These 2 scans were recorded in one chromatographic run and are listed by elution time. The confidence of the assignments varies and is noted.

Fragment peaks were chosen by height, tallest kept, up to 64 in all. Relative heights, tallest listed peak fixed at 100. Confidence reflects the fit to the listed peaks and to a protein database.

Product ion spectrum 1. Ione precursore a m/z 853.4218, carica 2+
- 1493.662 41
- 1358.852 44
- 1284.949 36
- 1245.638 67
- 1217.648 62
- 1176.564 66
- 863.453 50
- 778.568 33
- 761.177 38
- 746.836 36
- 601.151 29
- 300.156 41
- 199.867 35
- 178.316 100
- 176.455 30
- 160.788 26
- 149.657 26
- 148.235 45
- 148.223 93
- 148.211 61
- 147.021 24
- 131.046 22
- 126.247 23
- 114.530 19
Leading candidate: unidentified

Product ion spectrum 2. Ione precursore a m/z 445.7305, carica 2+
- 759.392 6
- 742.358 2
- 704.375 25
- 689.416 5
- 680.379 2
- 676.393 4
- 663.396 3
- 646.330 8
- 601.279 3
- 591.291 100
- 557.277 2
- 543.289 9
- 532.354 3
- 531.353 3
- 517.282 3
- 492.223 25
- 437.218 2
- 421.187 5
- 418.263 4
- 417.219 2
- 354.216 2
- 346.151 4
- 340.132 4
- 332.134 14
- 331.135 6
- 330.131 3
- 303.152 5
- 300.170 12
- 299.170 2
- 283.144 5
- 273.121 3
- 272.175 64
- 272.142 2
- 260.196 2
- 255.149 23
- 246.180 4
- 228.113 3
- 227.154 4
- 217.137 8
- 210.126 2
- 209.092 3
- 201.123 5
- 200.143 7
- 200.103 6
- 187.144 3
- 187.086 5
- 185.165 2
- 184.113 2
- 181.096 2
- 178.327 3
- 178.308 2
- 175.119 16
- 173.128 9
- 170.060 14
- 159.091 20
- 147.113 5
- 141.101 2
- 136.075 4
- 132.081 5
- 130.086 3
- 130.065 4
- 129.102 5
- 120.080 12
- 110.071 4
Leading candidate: WIVAMDR
Confidence: fairly confident, 90%
Other possibilities: none
Chemical formula: C40H63N11O10S; Share of listed intensity explained: 51%; Order not shown by the fragments: M5-D6
Fragment assignments: 591.29 = y5, 272.18 = a2, 704.38 = y6, 492.22 = y4, 159.09 = imm. W, 175.12 = y1, 300.17 = b2, 421.19 = y3, 273.12 = y2-NH3, 437.22 = p-NH3²⁺

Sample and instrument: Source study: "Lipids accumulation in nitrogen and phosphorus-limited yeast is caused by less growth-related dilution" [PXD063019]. Species listed for the study: Yarrowia lipolytica and Rhodotorula toruloides. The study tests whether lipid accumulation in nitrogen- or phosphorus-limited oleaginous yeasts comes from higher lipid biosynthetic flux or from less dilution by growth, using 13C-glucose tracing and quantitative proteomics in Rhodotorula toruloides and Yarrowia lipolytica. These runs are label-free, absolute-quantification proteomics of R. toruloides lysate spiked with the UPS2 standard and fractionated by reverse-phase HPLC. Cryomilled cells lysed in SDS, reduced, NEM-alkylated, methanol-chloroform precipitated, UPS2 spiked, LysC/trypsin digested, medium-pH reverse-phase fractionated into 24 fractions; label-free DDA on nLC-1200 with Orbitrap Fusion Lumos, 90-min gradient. Recorded for this sample: strain: IFO0880; material: cells; method: label-free data-dependent acquisition, Orbitrap Fusion Lumos. The digesting enzyme was trypsin. Fragmented using HCD.